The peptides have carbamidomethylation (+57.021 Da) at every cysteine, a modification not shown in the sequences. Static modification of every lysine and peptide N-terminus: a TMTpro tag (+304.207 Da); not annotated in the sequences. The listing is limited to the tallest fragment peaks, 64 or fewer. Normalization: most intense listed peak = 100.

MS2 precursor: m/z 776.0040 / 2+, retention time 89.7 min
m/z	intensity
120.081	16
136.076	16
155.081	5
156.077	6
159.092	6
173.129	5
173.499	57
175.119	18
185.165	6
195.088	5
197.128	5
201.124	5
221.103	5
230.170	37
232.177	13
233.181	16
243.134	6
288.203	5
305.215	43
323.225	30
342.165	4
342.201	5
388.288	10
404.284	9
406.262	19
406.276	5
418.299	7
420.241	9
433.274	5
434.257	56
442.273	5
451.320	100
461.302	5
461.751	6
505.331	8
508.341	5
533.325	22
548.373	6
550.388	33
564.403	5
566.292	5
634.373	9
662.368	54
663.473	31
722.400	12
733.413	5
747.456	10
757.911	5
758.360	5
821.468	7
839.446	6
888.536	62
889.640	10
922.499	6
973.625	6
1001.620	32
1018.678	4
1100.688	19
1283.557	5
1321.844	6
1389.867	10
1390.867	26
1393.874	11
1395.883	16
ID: EVELILVK [fairly confident, 95%]
PTMs: only the fixed ones
Formula: C60[13C]14H129N11[15N]4O19
Error: -0.4 ppm
Intensity explained: 53%
Bond coverage: 6 of 7
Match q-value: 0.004
From protein: Sodium-dependent dopamine transporter (Slc6a3, P23977)
Measured neutral mass: 1549.993 Da
Residues the ladder does not order: none
Labelled peaks: internal EL 243.13, whole tag 305.22, internal VEL 342.20, a1 406.26, b1 434.26, y1 451.32, a2 505.33, b2 533.33, y2 550.39, a3 634.37, b3 662.37, y3 663.47, b5 888.54, y5 889.64, a6 973.63, b6 1001.62, y6 1018.68, b7 1100.69

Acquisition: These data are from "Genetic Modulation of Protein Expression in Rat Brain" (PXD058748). Sample organism: Rattus norvegicus. Experimental condition: material: whole brain. Digested with trypsin. Fragmentation was carried out by HCD, with Orbitrap Fusion as the instrument.